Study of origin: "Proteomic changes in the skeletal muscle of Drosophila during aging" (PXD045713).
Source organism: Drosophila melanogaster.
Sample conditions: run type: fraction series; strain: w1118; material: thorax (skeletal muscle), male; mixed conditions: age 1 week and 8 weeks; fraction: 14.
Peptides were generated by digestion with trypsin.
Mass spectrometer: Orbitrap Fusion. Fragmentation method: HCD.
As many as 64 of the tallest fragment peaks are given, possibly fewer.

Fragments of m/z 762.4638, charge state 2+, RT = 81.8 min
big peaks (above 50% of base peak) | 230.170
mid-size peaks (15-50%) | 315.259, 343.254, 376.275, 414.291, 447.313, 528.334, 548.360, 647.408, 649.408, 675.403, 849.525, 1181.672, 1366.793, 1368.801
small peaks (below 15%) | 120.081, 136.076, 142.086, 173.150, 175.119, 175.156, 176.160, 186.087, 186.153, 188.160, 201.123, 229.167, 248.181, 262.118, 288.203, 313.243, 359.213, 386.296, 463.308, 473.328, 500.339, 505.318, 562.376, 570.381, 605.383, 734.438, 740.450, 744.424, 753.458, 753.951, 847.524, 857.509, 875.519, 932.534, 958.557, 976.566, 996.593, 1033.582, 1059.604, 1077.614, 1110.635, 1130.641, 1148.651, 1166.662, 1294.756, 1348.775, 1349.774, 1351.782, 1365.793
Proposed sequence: [TMT6plex]-LANFSITTAK[TMT6plex]
Confidence: very high, 99%
Monoisotopic mass: 1522.9125 Da; Error: +0.4 ppm; Bonds covered: 8 of 9; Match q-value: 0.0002; Precursor neutral mass: 1522.913 Da; Stretches of unproven order: S5-I6
Matched peaks: 120.081 Imm-F | 186.087 internal AN | 201.123 internal SI | 230.170 intact tag | 262.118 internal NF | 315.259 a1 | 343.254 b1 | 376.275 y1 | 386.296 a2 | 414.291 b2 | 447.313 y2 | 500.339 a3 | 528.334 b3 | 548.360 y3 | 647.408 a4 | 649.408 y4 | 675.403 b4 | 744.424 b5-H2O | 753.458 precursor-H2O++ | 753.951 precursor-NH3++ | 847.524 a6 | 849.525 y6 | 857.509 b6-H2O | 875.519 b6 | 958.557 b7-H2O | 976.566 b7 | 996.593 y7 | 1059.604 b8-H2O | 1077.614 b8 | 1110.635 y8 | 1130.641 b9-H2O | 1148.651 b9 | 1181.672 y9